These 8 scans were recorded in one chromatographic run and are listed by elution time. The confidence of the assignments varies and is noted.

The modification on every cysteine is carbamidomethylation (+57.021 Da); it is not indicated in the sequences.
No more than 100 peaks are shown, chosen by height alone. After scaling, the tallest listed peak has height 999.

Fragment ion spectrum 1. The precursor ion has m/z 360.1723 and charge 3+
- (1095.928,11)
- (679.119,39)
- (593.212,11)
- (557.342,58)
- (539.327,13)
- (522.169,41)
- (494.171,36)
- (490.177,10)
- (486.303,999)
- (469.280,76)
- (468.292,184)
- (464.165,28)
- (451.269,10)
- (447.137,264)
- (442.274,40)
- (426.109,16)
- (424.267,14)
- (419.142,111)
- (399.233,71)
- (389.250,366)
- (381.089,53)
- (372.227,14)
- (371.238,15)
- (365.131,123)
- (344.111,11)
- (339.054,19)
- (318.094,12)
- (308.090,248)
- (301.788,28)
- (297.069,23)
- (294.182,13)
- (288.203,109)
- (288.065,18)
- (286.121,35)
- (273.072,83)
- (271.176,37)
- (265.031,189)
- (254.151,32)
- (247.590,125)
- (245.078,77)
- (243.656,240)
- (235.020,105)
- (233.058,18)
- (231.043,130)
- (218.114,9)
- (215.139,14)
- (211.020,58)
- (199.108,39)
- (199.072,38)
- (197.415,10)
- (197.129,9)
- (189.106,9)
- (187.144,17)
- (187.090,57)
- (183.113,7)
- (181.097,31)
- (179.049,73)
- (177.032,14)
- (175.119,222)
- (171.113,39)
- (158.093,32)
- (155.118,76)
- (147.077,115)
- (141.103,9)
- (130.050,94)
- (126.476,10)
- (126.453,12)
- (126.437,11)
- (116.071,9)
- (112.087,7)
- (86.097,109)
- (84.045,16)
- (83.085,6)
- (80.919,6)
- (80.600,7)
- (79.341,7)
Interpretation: not identified

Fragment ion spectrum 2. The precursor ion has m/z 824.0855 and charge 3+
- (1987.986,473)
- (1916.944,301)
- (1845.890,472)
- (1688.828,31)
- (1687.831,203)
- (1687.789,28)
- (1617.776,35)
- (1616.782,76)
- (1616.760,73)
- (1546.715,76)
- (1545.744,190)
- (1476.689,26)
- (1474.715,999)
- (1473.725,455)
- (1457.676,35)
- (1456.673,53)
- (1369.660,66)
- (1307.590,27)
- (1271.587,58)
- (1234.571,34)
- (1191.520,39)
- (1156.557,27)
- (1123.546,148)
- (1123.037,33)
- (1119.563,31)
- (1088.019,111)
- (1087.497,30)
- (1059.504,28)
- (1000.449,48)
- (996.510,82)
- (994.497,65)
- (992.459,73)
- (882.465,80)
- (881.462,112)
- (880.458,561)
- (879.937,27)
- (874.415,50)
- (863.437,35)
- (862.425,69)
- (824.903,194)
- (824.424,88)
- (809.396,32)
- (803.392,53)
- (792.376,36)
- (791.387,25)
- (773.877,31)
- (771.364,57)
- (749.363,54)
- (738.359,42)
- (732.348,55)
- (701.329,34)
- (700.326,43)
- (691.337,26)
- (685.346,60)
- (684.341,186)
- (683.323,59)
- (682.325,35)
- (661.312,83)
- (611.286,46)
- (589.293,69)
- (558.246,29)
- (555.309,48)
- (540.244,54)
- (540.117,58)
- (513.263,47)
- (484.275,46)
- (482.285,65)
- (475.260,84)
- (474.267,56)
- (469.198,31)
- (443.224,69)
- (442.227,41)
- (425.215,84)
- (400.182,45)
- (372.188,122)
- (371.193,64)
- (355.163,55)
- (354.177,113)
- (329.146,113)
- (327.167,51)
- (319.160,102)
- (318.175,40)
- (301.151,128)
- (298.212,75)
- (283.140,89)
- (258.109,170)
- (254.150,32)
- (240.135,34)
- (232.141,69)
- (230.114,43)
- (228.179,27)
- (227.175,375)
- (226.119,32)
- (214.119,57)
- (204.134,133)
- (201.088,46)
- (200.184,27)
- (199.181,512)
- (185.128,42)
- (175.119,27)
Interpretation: no peptide assigned

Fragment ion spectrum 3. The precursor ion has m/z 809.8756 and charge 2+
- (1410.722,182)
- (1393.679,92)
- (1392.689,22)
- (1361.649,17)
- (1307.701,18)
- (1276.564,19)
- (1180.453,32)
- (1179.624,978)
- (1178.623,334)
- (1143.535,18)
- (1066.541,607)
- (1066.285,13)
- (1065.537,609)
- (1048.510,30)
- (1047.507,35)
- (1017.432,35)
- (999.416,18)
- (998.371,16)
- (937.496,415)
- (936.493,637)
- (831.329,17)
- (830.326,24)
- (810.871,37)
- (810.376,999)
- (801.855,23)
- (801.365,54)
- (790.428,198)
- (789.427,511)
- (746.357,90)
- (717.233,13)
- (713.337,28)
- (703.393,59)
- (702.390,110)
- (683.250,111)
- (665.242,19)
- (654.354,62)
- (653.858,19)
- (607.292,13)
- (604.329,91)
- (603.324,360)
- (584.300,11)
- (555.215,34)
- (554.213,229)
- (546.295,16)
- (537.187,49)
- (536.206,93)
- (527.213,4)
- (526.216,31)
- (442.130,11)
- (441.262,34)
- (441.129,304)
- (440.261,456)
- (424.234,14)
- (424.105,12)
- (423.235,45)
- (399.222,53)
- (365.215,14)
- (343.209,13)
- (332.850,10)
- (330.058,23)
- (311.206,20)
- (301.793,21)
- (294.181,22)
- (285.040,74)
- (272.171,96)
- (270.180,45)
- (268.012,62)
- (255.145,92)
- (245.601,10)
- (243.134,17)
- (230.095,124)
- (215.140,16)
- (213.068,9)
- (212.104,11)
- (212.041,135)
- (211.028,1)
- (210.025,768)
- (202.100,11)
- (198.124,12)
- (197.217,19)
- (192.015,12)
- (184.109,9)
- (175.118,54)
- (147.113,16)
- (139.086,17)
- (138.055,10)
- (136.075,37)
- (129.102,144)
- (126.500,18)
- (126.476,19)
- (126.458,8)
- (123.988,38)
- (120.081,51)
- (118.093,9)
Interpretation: no confident match

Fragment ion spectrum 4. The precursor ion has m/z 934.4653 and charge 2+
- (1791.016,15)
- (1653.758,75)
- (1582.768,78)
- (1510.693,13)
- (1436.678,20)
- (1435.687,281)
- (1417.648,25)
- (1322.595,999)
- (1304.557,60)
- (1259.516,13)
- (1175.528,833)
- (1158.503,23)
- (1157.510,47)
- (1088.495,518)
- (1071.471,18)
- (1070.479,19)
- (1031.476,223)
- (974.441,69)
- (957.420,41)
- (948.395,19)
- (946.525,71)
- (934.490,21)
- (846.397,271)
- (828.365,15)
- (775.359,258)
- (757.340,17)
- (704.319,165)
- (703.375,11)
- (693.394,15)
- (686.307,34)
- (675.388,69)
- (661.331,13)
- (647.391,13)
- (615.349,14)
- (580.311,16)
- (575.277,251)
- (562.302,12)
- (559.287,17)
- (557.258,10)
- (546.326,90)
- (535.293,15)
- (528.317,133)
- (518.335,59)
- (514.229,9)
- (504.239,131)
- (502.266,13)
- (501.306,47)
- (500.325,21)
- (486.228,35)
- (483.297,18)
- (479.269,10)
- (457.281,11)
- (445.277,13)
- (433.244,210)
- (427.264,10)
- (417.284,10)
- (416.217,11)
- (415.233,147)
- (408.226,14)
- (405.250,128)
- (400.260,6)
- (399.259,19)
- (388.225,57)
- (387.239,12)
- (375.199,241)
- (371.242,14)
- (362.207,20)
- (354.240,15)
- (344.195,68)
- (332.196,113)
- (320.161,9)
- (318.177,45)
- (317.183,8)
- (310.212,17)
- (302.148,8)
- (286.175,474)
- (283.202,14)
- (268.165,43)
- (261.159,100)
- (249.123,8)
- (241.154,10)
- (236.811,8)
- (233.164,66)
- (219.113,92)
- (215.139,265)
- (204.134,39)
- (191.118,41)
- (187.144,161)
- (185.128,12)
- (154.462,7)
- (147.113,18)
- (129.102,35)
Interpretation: no reliable match

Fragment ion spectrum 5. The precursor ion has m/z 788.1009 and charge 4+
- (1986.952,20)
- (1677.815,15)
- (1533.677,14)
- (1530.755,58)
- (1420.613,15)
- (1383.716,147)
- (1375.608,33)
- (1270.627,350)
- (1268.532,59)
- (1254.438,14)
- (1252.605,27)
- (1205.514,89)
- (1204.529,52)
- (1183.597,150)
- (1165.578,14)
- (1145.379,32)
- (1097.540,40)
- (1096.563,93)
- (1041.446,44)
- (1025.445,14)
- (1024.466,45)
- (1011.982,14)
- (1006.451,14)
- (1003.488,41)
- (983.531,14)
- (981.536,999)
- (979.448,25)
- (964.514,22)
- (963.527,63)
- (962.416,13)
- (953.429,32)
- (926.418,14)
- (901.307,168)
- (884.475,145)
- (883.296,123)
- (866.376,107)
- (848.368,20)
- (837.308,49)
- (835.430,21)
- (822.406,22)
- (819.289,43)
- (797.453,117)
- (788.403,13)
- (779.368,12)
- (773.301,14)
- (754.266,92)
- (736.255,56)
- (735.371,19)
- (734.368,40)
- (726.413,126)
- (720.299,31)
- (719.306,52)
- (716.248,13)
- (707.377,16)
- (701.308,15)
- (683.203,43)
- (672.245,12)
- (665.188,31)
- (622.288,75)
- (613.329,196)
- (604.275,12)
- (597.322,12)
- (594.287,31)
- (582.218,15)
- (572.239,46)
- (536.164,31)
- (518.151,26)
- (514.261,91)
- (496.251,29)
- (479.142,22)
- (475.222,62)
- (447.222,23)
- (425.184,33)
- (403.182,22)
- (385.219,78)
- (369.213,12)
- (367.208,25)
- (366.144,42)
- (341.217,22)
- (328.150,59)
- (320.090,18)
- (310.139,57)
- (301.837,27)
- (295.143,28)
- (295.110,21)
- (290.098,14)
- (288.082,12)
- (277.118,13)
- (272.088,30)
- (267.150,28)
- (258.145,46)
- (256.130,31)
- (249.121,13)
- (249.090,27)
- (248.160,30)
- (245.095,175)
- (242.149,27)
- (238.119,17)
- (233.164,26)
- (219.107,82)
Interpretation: unassigned

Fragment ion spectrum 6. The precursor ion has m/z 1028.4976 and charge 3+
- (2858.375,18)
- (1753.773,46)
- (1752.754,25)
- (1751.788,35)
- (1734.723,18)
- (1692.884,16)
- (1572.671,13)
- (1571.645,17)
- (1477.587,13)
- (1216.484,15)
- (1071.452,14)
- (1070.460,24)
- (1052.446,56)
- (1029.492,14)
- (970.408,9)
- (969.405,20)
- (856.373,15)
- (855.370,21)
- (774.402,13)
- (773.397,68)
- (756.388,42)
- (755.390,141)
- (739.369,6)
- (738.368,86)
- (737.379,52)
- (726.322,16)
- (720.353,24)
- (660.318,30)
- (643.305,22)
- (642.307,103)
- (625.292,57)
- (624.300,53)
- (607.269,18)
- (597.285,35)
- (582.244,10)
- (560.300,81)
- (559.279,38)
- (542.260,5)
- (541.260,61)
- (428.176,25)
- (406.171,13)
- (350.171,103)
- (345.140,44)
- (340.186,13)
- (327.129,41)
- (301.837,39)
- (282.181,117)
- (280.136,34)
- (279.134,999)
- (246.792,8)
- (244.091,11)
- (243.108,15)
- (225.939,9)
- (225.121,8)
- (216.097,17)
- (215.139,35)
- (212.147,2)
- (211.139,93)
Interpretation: unidentified

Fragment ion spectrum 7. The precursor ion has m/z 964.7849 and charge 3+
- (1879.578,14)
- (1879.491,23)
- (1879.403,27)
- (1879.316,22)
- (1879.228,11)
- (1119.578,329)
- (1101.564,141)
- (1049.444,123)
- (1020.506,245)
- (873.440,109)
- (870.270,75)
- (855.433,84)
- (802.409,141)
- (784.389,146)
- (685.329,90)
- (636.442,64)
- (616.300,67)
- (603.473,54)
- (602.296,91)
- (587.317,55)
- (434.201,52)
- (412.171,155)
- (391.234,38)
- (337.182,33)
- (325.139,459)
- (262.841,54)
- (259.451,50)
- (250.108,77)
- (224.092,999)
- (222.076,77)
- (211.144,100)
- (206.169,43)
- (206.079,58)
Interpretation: no confident match

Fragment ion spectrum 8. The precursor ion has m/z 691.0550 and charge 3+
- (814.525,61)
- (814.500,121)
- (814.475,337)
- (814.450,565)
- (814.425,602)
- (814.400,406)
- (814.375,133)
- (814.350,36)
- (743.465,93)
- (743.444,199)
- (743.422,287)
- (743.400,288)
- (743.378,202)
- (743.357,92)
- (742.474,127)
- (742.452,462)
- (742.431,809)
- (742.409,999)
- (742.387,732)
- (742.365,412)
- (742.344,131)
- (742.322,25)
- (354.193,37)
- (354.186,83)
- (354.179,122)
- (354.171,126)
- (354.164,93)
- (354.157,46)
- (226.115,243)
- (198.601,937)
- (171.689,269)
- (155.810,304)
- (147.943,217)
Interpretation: none found

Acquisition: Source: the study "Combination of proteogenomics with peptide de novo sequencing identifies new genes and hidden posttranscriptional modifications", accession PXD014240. The sample under study is from Sordaria macrospora. Sample details: strain: R19027 (wild type); genotype: wild type; genome: PRJNA391581; material: mycelium; time: 7 days; medium: BMM liquid medium; method: trypsin digestion, pH 8. Cleavage enzyme: trypsin.